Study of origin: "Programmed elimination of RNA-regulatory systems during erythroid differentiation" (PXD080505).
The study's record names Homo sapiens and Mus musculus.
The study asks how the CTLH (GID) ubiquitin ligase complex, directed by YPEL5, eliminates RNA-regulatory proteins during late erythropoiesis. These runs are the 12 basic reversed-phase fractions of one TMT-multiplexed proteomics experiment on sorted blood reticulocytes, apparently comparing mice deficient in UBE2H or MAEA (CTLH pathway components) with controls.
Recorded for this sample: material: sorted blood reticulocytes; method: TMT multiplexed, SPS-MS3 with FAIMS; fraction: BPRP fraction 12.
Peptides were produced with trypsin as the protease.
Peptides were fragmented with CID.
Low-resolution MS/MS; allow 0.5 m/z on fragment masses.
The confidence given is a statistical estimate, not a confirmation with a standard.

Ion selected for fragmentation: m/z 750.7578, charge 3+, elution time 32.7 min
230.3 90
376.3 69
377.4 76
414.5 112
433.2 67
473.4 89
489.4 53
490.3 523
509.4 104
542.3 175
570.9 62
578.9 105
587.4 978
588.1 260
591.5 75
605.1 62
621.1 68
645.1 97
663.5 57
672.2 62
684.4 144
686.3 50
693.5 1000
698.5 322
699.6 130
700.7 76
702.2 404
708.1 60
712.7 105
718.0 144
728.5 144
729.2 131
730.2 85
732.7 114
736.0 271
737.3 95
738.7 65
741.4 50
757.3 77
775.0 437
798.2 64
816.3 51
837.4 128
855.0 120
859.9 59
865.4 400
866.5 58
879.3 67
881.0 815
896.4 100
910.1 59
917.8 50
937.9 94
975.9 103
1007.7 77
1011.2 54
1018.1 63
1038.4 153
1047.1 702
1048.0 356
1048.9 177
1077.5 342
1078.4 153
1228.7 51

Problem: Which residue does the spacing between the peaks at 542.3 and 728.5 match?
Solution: The gap equals 186.2 and corresponds to tryptophan (W), which has a residue mass of 186.1.

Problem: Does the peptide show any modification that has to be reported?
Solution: The answer is yes: a TMT 6/10/11-plex tag on the N-terminus, a TMT 6/10/11-plex tag on K8 and a TMT 6/10/11-plex tag on K13.

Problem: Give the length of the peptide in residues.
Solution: 13 residues in total.

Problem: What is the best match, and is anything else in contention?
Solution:
1. (tmt)-ALQWHPDK(tmt)NPDNK(tmt) (prob. 0.99)

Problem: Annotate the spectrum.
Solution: 376.3 = y_1 | 490.3 = y_2 | 702.2 = y_4 | 816.3 = y_5 | 587.4 = y_6²⁺ | 645.1 = y_7²⁺ | 693.5 = y_8²⁺ | 855.0 = y_10²⁺ | 975.9 = y_12²⁺ | 542.3 = b_3 | 728.5 = b_4 | 865.4 = b_5 | 433.2 = b_5²⁺ | 1077.5 = b_7 | 718.0 = b_8²⁺ | 775.0 = b_9²⁺ | 881.0 = b_11²⁺ | 937.9 = b_12²⁺ | 910.1 = y_11-H2O²⁺ | 837.4 = a_5 | 684.4 = y_4-H2O or y_8-H2O²⁺ | 866.5 = b_5 M+1 | 1078.4 = b_7 M+1

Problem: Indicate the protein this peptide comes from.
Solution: DnaJ homolog subfamily B member 2 (DNAJB2, P25686, Homo sapiens), residues 27 to 39 (other genes whose proteins hold it: 1).

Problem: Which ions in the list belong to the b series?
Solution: b3, b4, b5, b7, b8, b9, b11 and b12.

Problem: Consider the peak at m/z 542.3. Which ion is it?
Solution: The signal at m/z 542.3 corresponds to b_3, namely the first 3 residues (ALQ), charge 1+.

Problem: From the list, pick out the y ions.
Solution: y1, y2, y4, y5, y6, y7, y8, y10 and y12.